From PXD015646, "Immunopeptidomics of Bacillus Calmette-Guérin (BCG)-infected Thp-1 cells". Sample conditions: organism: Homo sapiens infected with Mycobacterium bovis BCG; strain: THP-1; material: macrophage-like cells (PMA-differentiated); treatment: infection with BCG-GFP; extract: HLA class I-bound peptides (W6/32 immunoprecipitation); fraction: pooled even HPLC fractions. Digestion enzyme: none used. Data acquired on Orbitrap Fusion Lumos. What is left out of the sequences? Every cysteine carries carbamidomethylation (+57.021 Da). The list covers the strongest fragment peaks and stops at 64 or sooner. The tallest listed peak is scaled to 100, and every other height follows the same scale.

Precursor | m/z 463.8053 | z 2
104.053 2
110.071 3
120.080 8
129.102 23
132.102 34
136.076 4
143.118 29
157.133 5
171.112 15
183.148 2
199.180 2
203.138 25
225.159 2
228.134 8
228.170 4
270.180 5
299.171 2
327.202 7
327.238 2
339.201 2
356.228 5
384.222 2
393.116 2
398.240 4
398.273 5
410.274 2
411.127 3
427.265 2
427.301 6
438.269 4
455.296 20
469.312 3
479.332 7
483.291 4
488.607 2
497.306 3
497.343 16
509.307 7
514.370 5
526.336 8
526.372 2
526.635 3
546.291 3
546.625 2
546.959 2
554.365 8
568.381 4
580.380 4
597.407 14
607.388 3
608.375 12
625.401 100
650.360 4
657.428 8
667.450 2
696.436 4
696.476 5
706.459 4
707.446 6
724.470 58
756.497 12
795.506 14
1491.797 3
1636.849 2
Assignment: GLVKVQVAL
Match confidence: near certain, 99%
Alternative assignments: n/a
Mods: none; Formula: C43H79N11O11; Calculated mass: 925.5961 Da; Mass error: -0.0 ppm; Cleavages seen: 7 of 8; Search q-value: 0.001; From protein: Dynactin subunit 3 (DCTN3, O75935); Residues: 36-44; Neutral mass: 925.596 Da; Order not fixed by the main ion series: G1-L2
Peak labels:
104.053 2 unknown
110.071 3 unknown
120.080 8 unknown
129.102 23 unknown
132.102 34 y1
136.076 4 unknown
143.118 29 a2
157.133 5 unknown
171.112 15 b2
183.148 2 unknown
199.180 2 unknown
203.138 25 y2
225.159 2 unknown
228.134 8 VQ internal
228.170 4 VK internal
270.180 5 b3
299.171 2 QVA internal
327.202 7 VQV internal
327.238 2 VKV internal
339.201 2 unknown
356.228 5 KVQ internal
384.222 2 unknown
393.116 2 unknown
398.240 4 VQVA internal
398.273 5 b4
410.274 2 unknown
411.127 3 unknown
427.265 2 unknown
427.301 6 unknown
438.269 4 unknown
455.296 20 VKVQ internal
469.312 3 unknown
479.332 7 b5-H2O
483.291 4 unknown
488.607 2 unknown
497.306 3 unknown
497.343 16 b5
509.307 7 unknown
514.370 5 unknown
526.336 8 unknown
526.372 2 unknown
526.635 3 unknown
546.291 3 unknown
546.625 2 unknown
546.959 2 unknown
554.365 8 unknown
568.381 4 unknown
580.380 4 unknown
597.407 14 a6
607.388 3 b6-H2O
608.375 12 b6-NH3
625.401 100 b6
650.360 4 unknown
657.428 8 y6
667.450 2 unknown
696.436 4 unknown
696.476 5 a7
706.459 4 b7-H2O
707.446 6 b7-NH3
724.470 58 b7
756.497 12 y7
795.506 14 b8
1491.797 3 unknown
1636.849 2 unknown